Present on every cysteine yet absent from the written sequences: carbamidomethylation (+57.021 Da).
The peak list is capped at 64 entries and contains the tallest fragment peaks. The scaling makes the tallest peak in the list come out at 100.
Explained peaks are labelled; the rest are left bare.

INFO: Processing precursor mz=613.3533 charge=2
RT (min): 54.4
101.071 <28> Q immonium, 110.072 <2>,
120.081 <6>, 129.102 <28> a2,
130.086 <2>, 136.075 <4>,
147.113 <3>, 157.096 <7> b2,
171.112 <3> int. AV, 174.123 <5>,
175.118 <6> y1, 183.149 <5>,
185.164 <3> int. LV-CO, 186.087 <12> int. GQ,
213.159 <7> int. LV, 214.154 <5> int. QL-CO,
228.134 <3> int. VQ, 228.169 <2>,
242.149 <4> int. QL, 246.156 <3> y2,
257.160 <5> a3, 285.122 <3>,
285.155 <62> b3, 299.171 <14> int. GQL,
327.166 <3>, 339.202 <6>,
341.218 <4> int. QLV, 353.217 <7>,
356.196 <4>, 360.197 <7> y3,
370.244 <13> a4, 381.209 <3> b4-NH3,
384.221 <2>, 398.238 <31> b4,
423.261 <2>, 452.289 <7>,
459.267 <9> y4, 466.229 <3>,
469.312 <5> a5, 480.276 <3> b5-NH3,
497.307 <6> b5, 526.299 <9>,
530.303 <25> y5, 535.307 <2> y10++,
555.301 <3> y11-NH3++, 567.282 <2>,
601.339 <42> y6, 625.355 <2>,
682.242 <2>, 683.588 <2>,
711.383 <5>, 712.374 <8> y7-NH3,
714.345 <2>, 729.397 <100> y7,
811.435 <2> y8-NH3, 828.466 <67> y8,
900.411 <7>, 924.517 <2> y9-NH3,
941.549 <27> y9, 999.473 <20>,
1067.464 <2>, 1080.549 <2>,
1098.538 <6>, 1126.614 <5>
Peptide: VGQLVQAAVNAR
Reliability: 99%
Calculated mass: 1224.6939 Da; Precursor error: -1.5 ppm; Species: Marchantia polymorpha; Order not fixed by the main ion series: V1-G2
Probable co-eluting peptide: KVVGEFTFGDK [z=2] - 147.113 y1, 228.169 b2, 466.229 y4, 714.345 y6, 900.411 y8, 999.473 y9, 1098.538 y10

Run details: Source organism: Marchantia polymorpha. Enzyme: trypsin. Which instrument and fragmentation? Q Exactive Plus and HCD.